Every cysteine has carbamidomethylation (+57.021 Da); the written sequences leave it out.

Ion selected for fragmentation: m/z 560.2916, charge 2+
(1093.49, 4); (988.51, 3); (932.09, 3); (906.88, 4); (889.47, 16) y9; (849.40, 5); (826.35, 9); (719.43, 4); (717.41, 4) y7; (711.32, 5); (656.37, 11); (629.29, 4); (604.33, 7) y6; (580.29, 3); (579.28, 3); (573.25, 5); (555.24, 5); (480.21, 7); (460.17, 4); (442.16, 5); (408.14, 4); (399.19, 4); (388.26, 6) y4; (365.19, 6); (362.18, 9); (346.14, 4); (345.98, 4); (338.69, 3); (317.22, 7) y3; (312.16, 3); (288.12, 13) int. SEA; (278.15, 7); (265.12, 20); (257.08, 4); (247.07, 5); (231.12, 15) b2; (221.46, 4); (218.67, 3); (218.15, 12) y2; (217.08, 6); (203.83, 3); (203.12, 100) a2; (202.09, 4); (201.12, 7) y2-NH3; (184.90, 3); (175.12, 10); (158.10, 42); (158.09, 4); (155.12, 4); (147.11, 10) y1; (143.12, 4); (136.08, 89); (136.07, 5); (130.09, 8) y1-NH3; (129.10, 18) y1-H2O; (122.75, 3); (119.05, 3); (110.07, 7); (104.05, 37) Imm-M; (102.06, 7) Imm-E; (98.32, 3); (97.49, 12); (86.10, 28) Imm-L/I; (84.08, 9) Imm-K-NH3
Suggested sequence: MVGDISEAVAK [0.99]
Modifications: none | Elemental formula: C47H82N12O17S | Calculated mass: 1118.5642 Da | Bond coverage: 7 of 10 | Peptide ends: one end was not made by the enzyme | Order not fixed by the main ion series: M1-V2, G3-D4, S6-E7

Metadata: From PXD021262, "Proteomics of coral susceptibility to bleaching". The study asks how coral proteomes relate to susceptibility to thermal bleaching. Colonies of Montipora capitata were split in half; one half was heated to 30°C to induce bleaching while the other stayed at ambient 25°C, and samples were taken before bleaching and at time points through recovery. The sample: organism: Montipora capitata; material: coral tissue and skeletal matrix. Digestion of the proteins employed trypsin. Fragment spectra were generated by HCD and measured on Q Exactive.